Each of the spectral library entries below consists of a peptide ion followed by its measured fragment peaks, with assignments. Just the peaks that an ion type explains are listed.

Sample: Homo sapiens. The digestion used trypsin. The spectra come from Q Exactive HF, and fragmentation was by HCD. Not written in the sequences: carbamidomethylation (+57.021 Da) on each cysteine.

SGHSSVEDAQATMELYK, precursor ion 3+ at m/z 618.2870
{129.103, 999} "y1-H2O"
{130.086, 219} "y1-NH3"
{136.076, 389} "Y immonium"
{147.113, 370} "y1"
{159.077, 112} "int(DA-CO)"
{187.071, 132} "int(DA)"
{200.103, 146} "int(AQ)"
{233.096, 93} "int(TM)"
{282.119, 135} "b3"
{310.177, 261} "y2"
{362.138, 114} "int(TME)"
{400.165, 269} "b8^2+"
{423.259, 127} "y3"
{433.174, 112} "int(ATME)"
{435.680, 144} "b9^2+"
{438.170, 115} "b5-H2O"
{483.247, 104} "y8-H2O^2+"
{483.741, 97} "y8-NH3^2+"
{537.245, 279} "b6-H2O"
{552.298, 132} "y4"
{555.244, 229} "b6"
{683.353, 265} "y5"
{684.286, 184} "b7"
{784.391, 493} "y6"
{799.325, 625} "b8"
{855.430, 674} "y7"
{870.355, 290} "b9"
{966.458, 238} "y8-NH3"
{983.483, 121} "y8"
Reliability: 0.99

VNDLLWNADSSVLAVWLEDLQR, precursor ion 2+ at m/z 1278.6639
{329.147, 596} "b3"
{343.164, 281} "int(NDL)"
{416.263, 285} "y3"
{442.232, 273} "b4"
{456.247, 218} "int(NDLL)"
{531.292, 215} "y4"
{555.312, 158} "b5"
{660.337, 261} "y5"
{741.383, 159} "b6"
{773.412, 384} "y6"
{959.495, 999} "y7"
{1058.567, 373} "y8"
{1059.571, 402} "y8 iso1"
{1129.607, 515} "y9"
{1242.687, 392} "y10"
{1243.694, 541} "y10 iso1"
{1341.749, 143} "y11"
{1428.759, 152} "y12"
{1515.833, 292} "y13"
{1516.823, 465} "y13 iso1"
{1630.820, 257} "y14"
{1701.878, 252} "y15"
{1815.957, 465} "y16"
{2002.024, 214} "y17"
Reliability: 0.99

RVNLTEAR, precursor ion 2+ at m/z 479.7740
{72.081, 111} "V immonium"
{74.061, 69} "T immonium"
{86.097, 175} "L/I immonium"
{102.055, 38} "E immonium"
{112.087, 117} "R-NH3 immonium"
{157.108, 87} "y1-H2O"
{158.092, 155} "y1-NH3"
{175.119, 488} "y1"
{229.129, 74} "y2-NH3"
{239.149, 35} "b2-NH3"
{246.156, 999} "y2"
{283.676, 44} "b5-H2O^2+"
{370.219, 54} "b3"
{470.776, 84} "parent-H2O^2+"
{471.263, 528} "parent-NH3^2+"
{483.302, 43} "b4"
{566.343, 37} "b5-H2O"
{584.352, 52} "b5"
{589.335, 45} "y5"
{696.369, 71} "b6-NH3"
{703.370, 103} "y6"
{713.395, 523} "b6"
{756.438, 63} "a7"
{784.440, 138} "b7"
{785.425, 40} "y7-NH3"
{802.438, 154} "y7"
Reliability: 0.99

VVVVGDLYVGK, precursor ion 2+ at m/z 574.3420
{84.081, 128} "K-NH3 immonium"
{86.097, 999} "L/I immonium"
{88.040, 24} "D immonium"
{129.102, 143} "y1-H2O"
{130.086, 81} "y1-NH3"
{136.076, 123} "Y immonium"
{147.113, 106} "y1"
{171.149, 180} "a2"
{199.145, 142} "b2"
{286.142, 24} "int(GDL)"
{298.214, 40} "b3"
{303.202, 40} "y3"
{466.269, 20} "y4"
{751.399, 71} "y7"
{850.468, 62} "y8"
{949.543, 61} "y9"
Reliability: 0.99